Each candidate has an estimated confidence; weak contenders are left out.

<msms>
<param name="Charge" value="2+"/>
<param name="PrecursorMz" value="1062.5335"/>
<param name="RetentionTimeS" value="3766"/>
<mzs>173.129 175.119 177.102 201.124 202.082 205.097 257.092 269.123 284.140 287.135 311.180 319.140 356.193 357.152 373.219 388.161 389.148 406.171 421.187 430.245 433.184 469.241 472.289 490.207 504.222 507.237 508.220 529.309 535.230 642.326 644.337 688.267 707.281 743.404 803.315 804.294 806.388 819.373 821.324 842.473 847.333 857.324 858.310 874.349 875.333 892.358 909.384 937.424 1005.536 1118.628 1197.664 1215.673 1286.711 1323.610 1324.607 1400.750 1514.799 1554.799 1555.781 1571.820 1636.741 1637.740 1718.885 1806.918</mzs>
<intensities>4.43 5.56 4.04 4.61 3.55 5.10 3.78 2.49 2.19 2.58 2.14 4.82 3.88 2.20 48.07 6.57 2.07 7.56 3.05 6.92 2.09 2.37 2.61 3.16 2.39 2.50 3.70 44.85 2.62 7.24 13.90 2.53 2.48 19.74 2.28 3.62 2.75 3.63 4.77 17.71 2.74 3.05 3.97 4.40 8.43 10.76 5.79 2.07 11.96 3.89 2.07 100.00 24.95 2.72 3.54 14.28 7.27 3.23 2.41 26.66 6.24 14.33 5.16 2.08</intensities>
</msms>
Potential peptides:
1) GFNSFGNNAPLYVVDGVPTR - confident, 99%
PTMs: none; Mass error: +4.2 ppm; Share of listed intensity explained: 77%; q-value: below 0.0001; Source protein: TonB-dependent receptor (V1I91_14010, A0ABU7IW86); Residues the ladder does not order: G1-F2, P18-T19
Labelled peaks: 175.119 is y1 | 177.102 is a2 | 202.082 is internal NS | 205.097 is b2 | 319.140 is b3 | 356.193 is y3-NH3 | 357.152 is internal GNNA | 373.219 is y3 | 388.161 is b4-H2O | 389.148 is b4-NH3 | 406.171 is b4 | 433.184 is internal FGNN | 472.289 is y4 | 529.309 is y5 | 535.230 is b5-H2O | 644.337 is y6 | 707.281 is b7-NH3 | 743.404 is y7 | 821.324 is b8-NH3 | 842.473 is y8 | 892.358 is b9-NH3 | 909.384 is b9 | 1005.536 is y9 | 1118.628 is y10 | 1197.664 is y11-H2O | 1215.673 is y11 | 1286.711 is y12 | 1400.750 is y13 | 1514.799 is y14 | 1554.799 is y15-NH3 | 1571.820 is y15 | 1718.885 is y16

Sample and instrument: Biological source: Maribacter sp. MAR_2009_72. Experimental condition: strain: MAR_2009_72 (DSM 29384); material: cells; medium: HaHa_100V with 0.3 g/L casamino acids; treatment: galactose; dose: 2 g/L; time: harvest at OD600 0.25. The peptides come from proteins digested with trypsin. The spectra come from Q Exactive HF, and fragmentation was by HCD.